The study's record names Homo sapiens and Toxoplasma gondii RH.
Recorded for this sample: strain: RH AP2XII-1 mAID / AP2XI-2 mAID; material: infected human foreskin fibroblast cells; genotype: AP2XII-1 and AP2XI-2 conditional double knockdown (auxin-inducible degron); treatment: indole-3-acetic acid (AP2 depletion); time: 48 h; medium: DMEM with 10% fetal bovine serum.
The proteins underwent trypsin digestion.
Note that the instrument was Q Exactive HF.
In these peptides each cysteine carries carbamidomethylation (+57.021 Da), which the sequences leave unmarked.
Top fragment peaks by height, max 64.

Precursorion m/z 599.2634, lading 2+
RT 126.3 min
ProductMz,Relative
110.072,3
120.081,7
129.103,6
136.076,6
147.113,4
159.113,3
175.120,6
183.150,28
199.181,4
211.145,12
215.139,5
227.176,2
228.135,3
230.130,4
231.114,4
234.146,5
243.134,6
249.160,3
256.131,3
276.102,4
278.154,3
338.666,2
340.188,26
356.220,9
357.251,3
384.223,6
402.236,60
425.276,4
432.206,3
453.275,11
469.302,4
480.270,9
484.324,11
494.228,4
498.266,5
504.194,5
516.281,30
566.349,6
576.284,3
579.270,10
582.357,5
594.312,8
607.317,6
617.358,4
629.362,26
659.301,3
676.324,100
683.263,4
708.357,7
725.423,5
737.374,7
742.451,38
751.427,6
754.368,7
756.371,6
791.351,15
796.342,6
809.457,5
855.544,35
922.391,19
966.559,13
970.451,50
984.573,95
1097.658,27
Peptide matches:
  QFMDPFRPC	firm
Bond coverage: 6 of 8
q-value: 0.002
Precursor neutral mass: 1196.512 Da
Peptide ends: one end was not made by the enzyme
Residues whose order the peaks leave open: Q1-F2, P8-C9
Identified fragments: 120.08 = immonium F | 276.10 = y2 | 338.67 = y5²⁺ | 432.21 = y3 | 504.19 = b4-H2O | 579.27 = y4 | 659.30 = y5-NH3 | 676.32 = y5 | 791.35 = y6 | 922.39 = y7